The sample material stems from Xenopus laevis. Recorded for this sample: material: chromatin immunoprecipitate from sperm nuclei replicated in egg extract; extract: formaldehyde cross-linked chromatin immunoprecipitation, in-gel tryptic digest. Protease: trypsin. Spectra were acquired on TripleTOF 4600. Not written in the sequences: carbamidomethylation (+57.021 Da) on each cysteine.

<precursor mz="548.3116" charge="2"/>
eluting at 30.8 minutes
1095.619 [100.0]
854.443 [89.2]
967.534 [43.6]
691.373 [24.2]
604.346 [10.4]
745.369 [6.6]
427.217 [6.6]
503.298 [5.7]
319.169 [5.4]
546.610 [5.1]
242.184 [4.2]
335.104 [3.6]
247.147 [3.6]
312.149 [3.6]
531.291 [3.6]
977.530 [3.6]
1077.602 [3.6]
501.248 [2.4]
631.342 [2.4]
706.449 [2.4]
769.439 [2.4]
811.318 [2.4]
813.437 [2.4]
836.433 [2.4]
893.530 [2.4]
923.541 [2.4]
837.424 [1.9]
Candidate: KIYSTLAGSR - leaning, 70%; or KIYSTIAGSR - doubtful, 25%
I/L variants: identical fragment masses.
Labelled peaks for the leading candidate: 242.184 -> b2+ | 319.169 -> y3+ | 503.298 -> y5+ | 604.346 -> y6+ | 691.373 -> y7+ | 836.433 -> y8-H2O+ | 837.424 -> y8-NH3+ | 854.443 -> y8+ | 967.534 -> y9+ | 1095.619 -> prec+